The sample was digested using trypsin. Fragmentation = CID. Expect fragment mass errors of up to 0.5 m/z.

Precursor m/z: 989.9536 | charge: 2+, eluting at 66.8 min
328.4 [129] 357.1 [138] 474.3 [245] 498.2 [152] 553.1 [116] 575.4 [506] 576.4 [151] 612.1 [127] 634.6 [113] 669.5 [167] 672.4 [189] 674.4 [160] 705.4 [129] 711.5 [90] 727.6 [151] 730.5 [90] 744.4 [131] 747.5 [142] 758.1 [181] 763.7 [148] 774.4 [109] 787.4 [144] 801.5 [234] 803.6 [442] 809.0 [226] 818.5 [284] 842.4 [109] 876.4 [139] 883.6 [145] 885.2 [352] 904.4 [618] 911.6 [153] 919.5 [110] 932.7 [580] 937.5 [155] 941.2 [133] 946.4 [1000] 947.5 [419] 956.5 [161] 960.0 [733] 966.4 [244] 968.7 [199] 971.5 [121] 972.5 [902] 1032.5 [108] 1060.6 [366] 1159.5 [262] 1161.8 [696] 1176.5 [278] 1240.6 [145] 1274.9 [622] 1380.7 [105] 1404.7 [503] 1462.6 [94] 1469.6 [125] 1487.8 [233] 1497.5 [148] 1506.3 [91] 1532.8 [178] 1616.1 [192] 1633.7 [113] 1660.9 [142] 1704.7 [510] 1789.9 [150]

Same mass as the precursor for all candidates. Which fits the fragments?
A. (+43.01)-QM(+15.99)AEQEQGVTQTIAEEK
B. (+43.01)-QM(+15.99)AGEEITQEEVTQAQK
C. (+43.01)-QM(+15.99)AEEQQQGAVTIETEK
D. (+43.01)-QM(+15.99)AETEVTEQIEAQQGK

B, which is (+43.01)-QM(+15.99)AGEEITQEEVTQAQK. Matched b and y ions by option: 7 for A, 18 for B, 6 for C and 3 for D.

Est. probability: 90%
Fragment annotation: 328.4 = y_3-18, 474.3 = y_4, 575.4 = y_5, 674.4 = y_6, 705.4 = b_6, 801.5 = b_7-17, 803.6 = y_7, 818.5 = b_7, 904.4 = y_16^2+, 919.5 = b_8, 932.7 = y_8, 1060.6 = y_9, 1159.5 = b_10-17, 1161.8 = y_10, 1176.5 = b_10, 1274.9 = y_11, 1404.7 = b_12, 1487.8 = b_13-18, 1532.8 = y_13, 1633.7 = b_14, 1660.9 = y_15, 1704.7 = b_15, 1789.9 = y_16-18